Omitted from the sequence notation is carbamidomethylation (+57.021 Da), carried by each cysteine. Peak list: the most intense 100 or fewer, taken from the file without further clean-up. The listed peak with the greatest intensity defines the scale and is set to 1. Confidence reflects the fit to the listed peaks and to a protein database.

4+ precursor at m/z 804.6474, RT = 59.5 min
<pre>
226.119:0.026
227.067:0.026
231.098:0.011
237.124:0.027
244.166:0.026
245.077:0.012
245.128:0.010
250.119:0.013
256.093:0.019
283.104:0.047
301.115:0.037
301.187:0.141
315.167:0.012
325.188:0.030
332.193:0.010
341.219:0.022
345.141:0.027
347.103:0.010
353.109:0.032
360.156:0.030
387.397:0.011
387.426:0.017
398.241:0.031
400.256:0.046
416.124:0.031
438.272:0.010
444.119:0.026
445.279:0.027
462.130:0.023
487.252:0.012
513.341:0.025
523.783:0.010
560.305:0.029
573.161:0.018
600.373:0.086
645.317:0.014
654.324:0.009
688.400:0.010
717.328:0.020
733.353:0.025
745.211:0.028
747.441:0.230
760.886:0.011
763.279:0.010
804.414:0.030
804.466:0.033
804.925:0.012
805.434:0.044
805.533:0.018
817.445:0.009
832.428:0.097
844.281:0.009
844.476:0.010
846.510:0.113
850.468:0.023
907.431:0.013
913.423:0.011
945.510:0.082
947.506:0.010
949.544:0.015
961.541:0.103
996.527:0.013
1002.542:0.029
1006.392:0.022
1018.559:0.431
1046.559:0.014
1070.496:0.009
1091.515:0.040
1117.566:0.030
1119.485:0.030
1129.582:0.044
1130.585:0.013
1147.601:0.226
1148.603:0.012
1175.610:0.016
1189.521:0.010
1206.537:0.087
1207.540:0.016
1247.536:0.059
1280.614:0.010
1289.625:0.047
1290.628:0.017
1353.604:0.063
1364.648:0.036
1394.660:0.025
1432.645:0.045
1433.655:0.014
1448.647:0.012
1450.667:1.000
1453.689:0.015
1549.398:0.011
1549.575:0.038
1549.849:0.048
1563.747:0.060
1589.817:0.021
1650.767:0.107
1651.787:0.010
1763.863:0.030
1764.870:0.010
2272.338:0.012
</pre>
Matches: {"YTDKPQVLTENYLSLPFDCNEKDLQGK": "very strong"}
Modifications: only the fixed ones
Molecular formula: C142H219N35O48S
Calculated monoisotopic mass: 3214.5492 Da
Precursor mass error: +3.5 ppm
Backbone bonds with an ion: 18 of 26
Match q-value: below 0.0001
Source protein: Threonylcarbamoyladenosine tRNA methylthiotransferase MtaB (mtaB, A0A0B7GZC5)
Position in protein: 409-435
Fragment annotation: internal PQ 226.119; internal TE 231.098; a2 237.124; internal PF 245.128; y3-NH3 315.167; internal PQV 325.188; y3 332.193; internal QVL 341.219; internal TEN 345.141; internal PFD 360.156; internal PQVL 438.272; y4 445.279; b9^2 523.783; y5 560.305; b11^2 645.317; y6 688.400; y12-NH3^2 717.328; b6 733.353; y7 817.445; b7 832.428; b8 945.510; b17-H2O^2 996.527; b9 1046.559; y9 1091.515; b10 1175.610; y10-NH3 1189.521; y10 1206.537; y10 iso1 1207.540; b11 1289.625; b11 iso1 1290.628; y11 1353.604; y12-H2O 1432.645; y12-H2O iso1 1433.655; y12 1450.667; y13 1563.747; y14 1650.767; y15 1763.863; y15 iso1 1764.870
Probable co-eluting peptide: EDGCEGDVFSLVGPK (2+), giving y2 244.166; b2 245.077; y3 301.187; y4 400.256; b4 462.130; y5 513.341; y6 600.373; y7 747.441; y8 846.510; y9 961.541; y10 1018.559; y11 1147.601; y13 1364.648

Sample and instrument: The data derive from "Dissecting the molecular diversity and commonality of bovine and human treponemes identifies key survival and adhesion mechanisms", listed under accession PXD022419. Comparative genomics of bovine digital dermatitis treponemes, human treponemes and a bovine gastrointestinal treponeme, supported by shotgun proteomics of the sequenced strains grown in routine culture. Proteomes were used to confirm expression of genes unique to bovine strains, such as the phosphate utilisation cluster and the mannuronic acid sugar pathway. Experimental condition: organism: Treponema phagedenis; material: cell pellet. Peptides were produced with trypsin as the protease. Run on Q Exactive.